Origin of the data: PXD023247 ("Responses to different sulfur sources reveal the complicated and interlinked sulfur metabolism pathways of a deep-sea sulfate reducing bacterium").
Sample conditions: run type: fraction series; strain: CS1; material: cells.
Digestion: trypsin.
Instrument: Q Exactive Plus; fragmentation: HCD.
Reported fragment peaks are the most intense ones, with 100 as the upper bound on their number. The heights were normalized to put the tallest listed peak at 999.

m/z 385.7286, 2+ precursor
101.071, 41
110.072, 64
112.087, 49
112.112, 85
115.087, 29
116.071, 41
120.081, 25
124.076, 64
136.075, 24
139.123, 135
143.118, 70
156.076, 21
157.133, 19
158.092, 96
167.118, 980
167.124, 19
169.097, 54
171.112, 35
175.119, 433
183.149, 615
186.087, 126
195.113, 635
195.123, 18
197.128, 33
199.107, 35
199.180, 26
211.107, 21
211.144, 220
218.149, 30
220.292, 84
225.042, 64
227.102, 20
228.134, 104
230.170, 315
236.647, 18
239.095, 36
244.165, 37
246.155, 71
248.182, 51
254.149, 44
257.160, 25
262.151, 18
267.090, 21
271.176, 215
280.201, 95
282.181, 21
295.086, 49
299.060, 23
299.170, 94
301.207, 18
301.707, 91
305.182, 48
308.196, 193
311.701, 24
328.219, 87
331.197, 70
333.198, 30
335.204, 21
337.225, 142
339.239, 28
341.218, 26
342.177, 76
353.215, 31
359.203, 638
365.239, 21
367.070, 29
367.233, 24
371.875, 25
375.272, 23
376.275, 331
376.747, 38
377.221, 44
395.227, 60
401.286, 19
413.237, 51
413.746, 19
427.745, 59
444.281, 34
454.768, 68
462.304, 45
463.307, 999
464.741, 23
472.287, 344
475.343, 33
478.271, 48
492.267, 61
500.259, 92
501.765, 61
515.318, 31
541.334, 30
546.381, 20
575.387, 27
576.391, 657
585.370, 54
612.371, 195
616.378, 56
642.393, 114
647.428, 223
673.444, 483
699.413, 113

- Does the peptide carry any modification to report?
  None.

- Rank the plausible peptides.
  AGGLLPSR
P(correct): 99%

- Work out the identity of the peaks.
  a2 at 101.07, R-NH3 immonium at 112.09, a3 at 158.09, y1 at 175.12, b3 at 186.09, y4-NH3++ at 228.13, y4++ at 236.65, y2 at 262.15, a4 at 271.18, b4 at 299.17, int(GGLL) at 341.22, y3-NH3 at 342.18, y3 at 359.20, y4 at 472.29, y5 at 585.37, y6 at 642.39, y7 at 699.41

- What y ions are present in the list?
  y1, y2, y3, y4, y5, y6 and y7.

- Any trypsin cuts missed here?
  It has none.